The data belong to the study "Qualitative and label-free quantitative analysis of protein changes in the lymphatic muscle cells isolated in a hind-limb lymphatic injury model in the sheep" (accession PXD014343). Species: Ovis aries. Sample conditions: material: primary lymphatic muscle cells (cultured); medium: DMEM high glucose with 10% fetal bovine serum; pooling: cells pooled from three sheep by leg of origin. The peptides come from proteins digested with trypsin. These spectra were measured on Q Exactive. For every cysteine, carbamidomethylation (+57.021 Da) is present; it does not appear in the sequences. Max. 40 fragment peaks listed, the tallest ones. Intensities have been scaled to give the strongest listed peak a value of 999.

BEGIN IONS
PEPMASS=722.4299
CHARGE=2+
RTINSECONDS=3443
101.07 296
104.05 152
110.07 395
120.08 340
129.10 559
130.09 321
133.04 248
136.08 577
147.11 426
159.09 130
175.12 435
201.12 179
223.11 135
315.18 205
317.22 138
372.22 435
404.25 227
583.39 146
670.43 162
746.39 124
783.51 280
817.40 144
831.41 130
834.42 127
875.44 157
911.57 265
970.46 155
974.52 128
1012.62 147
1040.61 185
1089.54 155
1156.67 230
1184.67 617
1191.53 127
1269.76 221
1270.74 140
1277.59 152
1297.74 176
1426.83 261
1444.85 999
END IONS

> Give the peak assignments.
Q immonium = 101.07, y1-H2O = 129.10, y1-NH3 = 130.09, y1 = 147.11, y3 = 317.22, y4 = 404.25, b5 = 583.39, b6 = 670.43, b7 = 783.51, b8 = 911.57, a9 = 1012.62, b9 = 1040.61, y11-H2O = 1156.67, b11 = 1184.67, y12-H2O = 1269.76, y12-NH3 = 1270.74, b12 = 1297.74

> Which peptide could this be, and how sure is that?
RLTVLSLQESGLK (0.99)

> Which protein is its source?
Filamin B (FLNB, A0AC11BH15), residues 2320 to 2332 (other genes whose proteins hold it: 1).

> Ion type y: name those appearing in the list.
y1, y3 and y4.

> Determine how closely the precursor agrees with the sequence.
Using the theoretical m/z of 722.4301, one obtains an error of -0.3 ppm.

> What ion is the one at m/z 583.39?
The ion at m/z 583.39 is b5, corresponding to the first 5 residues (RLTVL), charge 1+.